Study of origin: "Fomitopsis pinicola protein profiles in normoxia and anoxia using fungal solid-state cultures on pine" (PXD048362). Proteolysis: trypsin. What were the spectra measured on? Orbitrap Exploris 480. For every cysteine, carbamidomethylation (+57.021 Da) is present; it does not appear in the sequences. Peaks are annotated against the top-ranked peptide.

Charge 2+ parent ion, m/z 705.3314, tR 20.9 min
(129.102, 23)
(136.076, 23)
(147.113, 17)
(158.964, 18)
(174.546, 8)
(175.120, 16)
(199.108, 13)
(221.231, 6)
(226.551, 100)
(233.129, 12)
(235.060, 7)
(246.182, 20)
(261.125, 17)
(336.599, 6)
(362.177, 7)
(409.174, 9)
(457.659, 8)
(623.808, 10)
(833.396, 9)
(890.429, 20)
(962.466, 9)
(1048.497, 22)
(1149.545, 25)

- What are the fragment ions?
  y1-H2O (129.102); imm Y (136.076); y1 (147.113); internal PT (199.108); a2 (233.129); y2 (246.182); b2 (261.125); b3 (362.177); y13++ (623.808); y8 (833.396); y9 (890.429); y11 (1048.497); y12 (1149.545)

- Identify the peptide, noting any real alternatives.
  #1 YPTSAGANAESDVK 0.99

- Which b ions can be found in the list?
  b2 and b3.